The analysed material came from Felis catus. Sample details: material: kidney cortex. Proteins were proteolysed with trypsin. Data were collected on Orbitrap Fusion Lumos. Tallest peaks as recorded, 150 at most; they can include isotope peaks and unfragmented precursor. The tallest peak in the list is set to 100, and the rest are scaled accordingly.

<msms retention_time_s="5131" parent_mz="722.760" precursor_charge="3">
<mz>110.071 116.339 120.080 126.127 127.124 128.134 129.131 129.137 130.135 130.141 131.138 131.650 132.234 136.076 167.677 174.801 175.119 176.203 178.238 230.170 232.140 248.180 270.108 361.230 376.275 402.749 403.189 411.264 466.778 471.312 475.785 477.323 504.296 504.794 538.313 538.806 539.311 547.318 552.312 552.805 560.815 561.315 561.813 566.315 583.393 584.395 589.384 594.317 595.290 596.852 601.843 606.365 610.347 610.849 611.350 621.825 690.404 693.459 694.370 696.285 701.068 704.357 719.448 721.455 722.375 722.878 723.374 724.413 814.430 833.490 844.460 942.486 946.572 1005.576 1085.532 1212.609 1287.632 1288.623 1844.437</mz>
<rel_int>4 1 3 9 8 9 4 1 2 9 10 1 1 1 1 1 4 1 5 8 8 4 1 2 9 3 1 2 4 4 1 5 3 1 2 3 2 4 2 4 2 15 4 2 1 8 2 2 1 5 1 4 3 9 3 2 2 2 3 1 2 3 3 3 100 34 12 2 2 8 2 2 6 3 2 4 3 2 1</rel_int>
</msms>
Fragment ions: 376.275 -> y1 +K[+229.1629], 477.323 -> y2 +T, 606.365 -> y3 +E, 719.448 -> y4 +L, 833.490 -> y5 +N, 946.572 -> y6 +I, 471.312 -> b2 +[+229.1629]-QI, 584.395 -> b3 +L, 361.230 -> b4++ +H, 475.785 -> b6++ +TQ, 504.296 -> b7++ +G, 561.315 -> b8++ +N, 610.849 -> b9++ +V, 724.413 -> b11++ +IN, 402.749 -> b5-H2O++, 466.778 -> b6-H2O++, 552.312 -> b8-H2O++, 552.805 -> b8-NH3++, 601.843 -> b9-H2O++, 110.071 -> imm H, 230.170 -> tag ion, 126.127 -> tag reporter, 127.124 -> tag reporter, 128.134 -> tag reporter, 129.131 -> tag reporter, 129.137 -> tag reporter, 130.135 -> tag reporter, 130.141 -> tag reporter, 131.138 -> tag reporter, 504.794 -> b7++ 13C, 561.813 -> b8++ 13C, 611.350 -> b9++ 13C
Assignment: [+229.1629]-QILHTQGNVINLETK[+229.1629] [firm, 99%]
Theoretical neutral mass: 2165.2574 Da | Matched intensity: 40% | Bonds covered: 12 of 14 | Species: Felis catus | Observed mass: 2165.258 Da | Stretches of unproven order: Q1-I2, T5-Q6